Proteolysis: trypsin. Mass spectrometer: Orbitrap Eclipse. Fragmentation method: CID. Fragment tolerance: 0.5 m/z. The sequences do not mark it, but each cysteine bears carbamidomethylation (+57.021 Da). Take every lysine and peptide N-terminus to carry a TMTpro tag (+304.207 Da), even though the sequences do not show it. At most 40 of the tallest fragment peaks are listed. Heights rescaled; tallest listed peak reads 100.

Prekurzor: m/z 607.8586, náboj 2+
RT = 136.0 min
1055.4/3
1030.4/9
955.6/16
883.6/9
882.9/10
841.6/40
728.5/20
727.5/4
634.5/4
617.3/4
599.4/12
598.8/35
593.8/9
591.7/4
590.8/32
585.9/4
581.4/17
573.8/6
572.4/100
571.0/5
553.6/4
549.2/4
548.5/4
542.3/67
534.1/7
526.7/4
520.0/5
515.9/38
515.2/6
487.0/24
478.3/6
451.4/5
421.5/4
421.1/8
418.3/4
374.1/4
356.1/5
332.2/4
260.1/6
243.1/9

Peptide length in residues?
7 amino acid residues.

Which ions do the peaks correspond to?
m/z 260.1: y2 +QL
m/z 374.1: y3 +N
m/z 634.5: y5 +FL
m/z 418.3: b1 +L
m/z 581.4: b2 +Y
m/z 728.5: b3 +F
m/z 841.6: b4 +L
m/z 955.6: b5 +N
m/z 243.1: y2-17
m/z 617.3: y5-17
m/z 553.6: a2
m/z 598.8: p-18^2

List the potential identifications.
- LYFLNQL | confident

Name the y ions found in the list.
y2, y3 and y5.